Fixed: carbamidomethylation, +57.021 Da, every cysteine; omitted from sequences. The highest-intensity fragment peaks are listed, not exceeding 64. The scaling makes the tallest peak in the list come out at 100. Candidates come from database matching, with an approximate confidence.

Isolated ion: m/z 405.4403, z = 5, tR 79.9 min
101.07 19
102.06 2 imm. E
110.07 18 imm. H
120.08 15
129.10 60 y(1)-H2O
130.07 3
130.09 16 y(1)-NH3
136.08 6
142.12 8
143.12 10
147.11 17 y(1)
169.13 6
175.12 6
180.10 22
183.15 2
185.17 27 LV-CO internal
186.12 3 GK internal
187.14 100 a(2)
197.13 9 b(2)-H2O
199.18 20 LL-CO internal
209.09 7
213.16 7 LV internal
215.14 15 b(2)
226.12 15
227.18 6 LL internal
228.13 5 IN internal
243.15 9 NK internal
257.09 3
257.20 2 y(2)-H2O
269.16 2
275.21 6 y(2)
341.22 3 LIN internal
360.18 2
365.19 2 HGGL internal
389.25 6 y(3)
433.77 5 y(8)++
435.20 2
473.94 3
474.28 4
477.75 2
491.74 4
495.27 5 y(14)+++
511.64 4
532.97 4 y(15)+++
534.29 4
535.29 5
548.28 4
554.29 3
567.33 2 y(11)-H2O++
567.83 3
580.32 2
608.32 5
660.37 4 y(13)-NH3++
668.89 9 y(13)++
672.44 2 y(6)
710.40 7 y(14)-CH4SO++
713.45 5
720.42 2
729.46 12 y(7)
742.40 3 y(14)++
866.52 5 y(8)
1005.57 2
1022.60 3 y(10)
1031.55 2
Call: TLVLLM(ox)GKEGVHGGLINKK (near certain, 99%)
Mods: oxidation on M6; Precursor error: -0.4 ppm; Matched intensity: 69%; Observed mass: 2022.165 Da; Residues whose order the peaks leave open: T1-L2, V3-L4, G7-E9, G10-V11, G14-I16

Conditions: The biological source of the sample is Homo sapiens. Sample conditions: material: peripheral blood mononuclear cells; treatment: inflammatory stimulation; extract: cytoplasmic protein fraction; method: Q Exactive, shotgun LC-MS/MS. Protein digestion was performed with trypsin. MS2 fragmentation method: HCD.